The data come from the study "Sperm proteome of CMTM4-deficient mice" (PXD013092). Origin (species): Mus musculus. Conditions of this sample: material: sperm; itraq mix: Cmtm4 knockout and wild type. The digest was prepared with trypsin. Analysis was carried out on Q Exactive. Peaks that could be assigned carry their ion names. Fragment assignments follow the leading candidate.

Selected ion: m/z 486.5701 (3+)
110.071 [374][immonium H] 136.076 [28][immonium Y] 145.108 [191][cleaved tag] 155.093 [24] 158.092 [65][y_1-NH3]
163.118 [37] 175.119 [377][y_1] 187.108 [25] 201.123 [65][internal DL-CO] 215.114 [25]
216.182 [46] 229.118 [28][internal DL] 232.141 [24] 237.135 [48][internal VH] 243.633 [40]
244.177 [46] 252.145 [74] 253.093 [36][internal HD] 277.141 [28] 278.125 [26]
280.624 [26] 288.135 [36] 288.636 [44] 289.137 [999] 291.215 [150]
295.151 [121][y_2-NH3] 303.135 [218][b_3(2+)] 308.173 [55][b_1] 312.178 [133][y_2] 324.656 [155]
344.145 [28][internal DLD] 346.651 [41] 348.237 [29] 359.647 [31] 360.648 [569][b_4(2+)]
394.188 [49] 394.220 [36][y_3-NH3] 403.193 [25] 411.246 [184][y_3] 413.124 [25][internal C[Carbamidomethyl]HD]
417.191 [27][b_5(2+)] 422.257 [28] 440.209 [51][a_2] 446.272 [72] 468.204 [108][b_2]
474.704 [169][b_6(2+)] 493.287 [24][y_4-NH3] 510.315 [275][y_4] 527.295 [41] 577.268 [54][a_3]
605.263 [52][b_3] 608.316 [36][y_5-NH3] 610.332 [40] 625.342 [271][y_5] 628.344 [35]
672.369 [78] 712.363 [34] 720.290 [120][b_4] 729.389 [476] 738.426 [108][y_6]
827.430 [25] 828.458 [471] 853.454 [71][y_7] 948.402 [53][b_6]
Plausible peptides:
#1 [iTRAQ4plex]-YC[Carbamidomethyl]HDLDVVHR (very likely, 90%)
Formula: C60[13C]3H96N19[15N]O18S
Precursor neutral mass: 1456.688 Da
Order not shown by the fragments: none